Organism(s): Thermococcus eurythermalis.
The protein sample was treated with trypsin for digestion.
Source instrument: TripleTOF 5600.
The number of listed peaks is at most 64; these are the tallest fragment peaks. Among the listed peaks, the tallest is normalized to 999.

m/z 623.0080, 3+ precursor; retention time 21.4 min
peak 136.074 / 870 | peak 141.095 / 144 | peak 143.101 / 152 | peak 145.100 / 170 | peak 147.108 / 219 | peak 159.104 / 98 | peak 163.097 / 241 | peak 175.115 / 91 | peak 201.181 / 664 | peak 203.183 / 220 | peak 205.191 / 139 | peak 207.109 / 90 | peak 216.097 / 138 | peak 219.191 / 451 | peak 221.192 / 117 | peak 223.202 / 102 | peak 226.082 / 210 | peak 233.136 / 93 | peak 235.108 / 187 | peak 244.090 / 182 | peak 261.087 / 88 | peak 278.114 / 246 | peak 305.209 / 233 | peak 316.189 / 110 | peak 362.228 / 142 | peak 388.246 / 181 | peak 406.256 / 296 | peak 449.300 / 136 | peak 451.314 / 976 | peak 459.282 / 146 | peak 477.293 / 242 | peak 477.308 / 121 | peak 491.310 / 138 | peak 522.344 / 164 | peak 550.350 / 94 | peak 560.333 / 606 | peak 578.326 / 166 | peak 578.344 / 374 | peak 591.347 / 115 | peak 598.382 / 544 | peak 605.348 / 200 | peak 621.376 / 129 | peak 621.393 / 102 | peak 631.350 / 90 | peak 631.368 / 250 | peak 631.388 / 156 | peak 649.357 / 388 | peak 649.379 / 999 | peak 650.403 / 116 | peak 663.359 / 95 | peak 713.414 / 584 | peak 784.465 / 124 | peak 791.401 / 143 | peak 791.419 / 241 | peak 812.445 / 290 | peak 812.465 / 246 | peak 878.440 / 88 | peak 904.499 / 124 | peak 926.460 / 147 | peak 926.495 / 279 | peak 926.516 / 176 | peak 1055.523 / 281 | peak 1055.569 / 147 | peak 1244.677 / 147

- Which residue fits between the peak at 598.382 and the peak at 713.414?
  Observed difference: 115.032. Matching residue: aspartate (D). Residue mass: 115.027.

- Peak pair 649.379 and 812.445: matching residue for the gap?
  The gap amounts to 163.066; the matching residue is tyrosine (Y) at residue mass 163.063.

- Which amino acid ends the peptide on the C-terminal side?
  K, that is, lysine.

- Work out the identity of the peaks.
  {"451.31": "y1 +K[iTRAQ8plex]", "598.38": "y2 +F", "713.41": "y3 +D", "812.47": "y4 +V", "1055.57": "y6 +NE", "406.26": "b1 +[iTRAQ8plex]-T", "477.29": "b2 +A", "578.34": "b3 +T", "649.38": "b4 +A", "812.45": "b5 +Y", "926.50": "b6 +N", "1055.52": "b7 +E", "459.28": "b2-H2O", "560.33": "b3-H2O", "631.37": "b4-H2O", "449.30": "a2", "550.35": "a3", "207.11": "int AY-CO", "216.10": "int NE-CO", "226.08": "int NE-H2O", "235.11": "int AY", "244.09": "int NE", "278.11": "int YN", "136.07": "Imm-Y", "305.21": "whole tag"}

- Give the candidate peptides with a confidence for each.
  [iTRAQ8plex]-TATAYNEVDFK[iTRAQ8plex] (90%)

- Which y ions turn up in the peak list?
  y1, y2, y3, y4 and y6.

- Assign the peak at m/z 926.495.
  You are looking at b6 at m/z 926.495, which corresponds to the first 6 residues (TATAYN), charge 1+.

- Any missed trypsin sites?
  No missed sites.